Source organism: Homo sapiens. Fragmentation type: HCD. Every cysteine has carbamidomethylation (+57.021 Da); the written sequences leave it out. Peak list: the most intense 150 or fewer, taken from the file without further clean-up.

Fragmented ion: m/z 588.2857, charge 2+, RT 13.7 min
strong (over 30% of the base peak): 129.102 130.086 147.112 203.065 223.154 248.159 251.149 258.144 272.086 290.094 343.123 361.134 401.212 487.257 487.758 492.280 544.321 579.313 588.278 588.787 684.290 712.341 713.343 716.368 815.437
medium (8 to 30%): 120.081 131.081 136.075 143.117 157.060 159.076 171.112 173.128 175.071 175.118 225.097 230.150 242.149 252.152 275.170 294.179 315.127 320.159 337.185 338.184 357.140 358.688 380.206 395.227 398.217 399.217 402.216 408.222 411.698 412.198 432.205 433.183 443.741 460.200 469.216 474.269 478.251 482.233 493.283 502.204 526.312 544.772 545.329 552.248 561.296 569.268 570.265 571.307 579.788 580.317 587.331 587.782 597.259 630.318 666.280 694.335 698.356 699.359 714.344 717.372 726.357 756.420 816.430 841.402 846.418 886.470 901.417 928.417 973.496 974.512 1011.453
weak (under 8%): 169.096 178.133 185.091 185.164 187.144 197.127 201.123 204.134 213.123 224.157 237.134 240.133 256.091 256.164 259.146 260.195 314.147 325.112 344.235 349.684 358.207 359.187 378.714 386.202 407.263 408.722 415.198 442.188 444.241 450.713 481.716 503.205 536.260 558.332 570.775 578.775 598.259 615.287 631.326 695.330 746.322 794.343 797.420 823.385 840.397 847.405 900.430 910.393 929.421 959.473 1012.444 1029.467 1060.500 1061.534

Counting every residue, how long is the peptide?
Its length is 11 residues.

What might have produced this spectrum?
SDSAVHSPFTK - 99%

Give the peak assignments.
716.37 y6 | 579.31 y5 | 492.28 y4 | 129.10 y1-18 | 343.12 b4-18 | 147.11 y1 | 248.16 y2 | 203.07 b2 | 272.09 b3-18 | 487.26 y9^2+ | 130.09 y1-17 | 815.44 y7 | 487.76 y9^2+ iso1 | 361.13 b4 | 684.29 b7 | 258.14 SAV internal | 290.09 b3 | 717.37 y6 iso1 | 698.36 y6-18 | 358.69 y6^2+ | 597.26 b6 | 230.15 y2-18 | 493.28 y4 iso1 | 928.42 b9 | 580.32 y5 iso1 | 225.10 HS internal | 175.07 a2 | 886.47 y8 | 460.20 b5 | 569.27 a6 | 171.11 AV internal | 443.74 y8^2+ | 561.30 y5-18 | 159.08 SA internal | 478.25 y9-18^2+ | 544.77 y10^2+ | 395.23 y3 | 432.21 a5 | 699.36 y6-18 iso1 | 474.27 y4-18 | 143.12 AV-28 internal | 666.28 b7-18 | 1011.45 b10-18 | 120.08 imm. F | 469.22 HSPF internal | 408.22 y7^2+ | 131.08 SA-28 internal | 929.42 b9 iso1 | 598.26 b6 iso1 | 237.13 VH internal | 359.19 y6^2+ iso1 | 240.13 SAV-18 internal | 910.39 b9-18 | 408.72 y7^2+ iso1 | 442.19 b5-18 | 1029.47 b10 | 797.42 y7-18 | 444.24 y8^2+ iso1 | 536.26 y10-17^2+ | 349.68 y6-18^2+ | 185.09 SP internal | 259.15 SAV internal iso1

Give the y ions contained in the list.
y1, y2, y3, y4, y5, y6, y7, y8, y9 and y10.

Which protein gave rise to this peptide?
Ubiquitin-associated protein 2-like (UBAP2L, Q14157), residues 410 to 420.

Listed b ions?
b2, b3, b4, b5, b6, b7, b9 and b10.